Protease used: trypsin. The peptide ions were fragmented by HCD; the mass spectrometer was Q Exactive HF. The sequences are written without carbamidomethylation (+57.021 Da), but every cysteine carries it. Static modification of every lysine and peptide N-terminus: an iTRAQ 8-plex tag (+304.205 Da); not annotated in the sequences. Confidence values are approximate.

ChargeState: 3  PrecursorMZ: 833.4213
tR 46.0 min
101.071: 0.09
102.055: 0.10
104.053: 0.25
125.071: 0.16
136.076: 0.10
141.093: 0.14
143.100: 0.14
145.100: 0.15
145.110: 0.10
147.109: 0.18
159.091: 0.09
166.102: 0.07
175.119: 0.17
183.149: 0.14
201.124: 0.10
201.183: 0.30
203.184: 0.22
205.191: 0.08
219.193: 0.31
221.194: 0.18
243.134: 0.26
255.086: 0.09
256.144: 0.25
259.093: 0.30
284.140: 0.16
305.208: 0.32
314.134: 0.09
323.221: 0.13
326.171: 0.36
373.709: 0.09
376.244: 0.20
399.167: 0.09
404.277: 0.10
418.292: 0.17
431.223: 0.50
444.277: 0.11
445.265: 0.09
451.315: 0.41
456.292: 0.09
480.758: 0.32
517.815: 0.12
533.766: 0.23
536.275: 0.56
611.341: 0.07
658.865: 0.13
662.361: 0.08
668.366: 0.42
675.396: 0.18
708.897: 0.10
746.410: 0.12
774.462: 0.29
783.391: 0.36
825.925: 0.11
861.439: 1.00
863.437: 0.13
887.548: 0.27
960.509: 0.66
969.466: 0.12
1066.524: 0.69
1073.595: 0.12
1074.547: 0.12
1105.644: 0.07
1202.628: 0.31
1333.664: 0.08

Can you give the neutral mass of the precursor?
With 1.00728 as the proton mass, (m/z − 1.00728) × 3 = 2497.242 Da.

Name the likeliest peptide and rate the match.
ACPLDVLEMVPWDGCK
Confidence: near certain
Not ruled out: nothing close

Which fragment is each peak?
ion	m/z
immonium E	102.055
immonium M	104.053
immonium W	159.091
internal LE	243.134
cleaved tag	305.208
y3-NH3++	326.171
b1	376.244
internal PWD	399.167
y1	451.315
y6++	533.766
b2	536.275
y2	611.341
y3	668.366
b4	746.410
y4	783.391
b5	861.439
b6	960.509
y5	969.466
y6	1066.524
b7	1073.595
b8	1202.628
b9	1333.664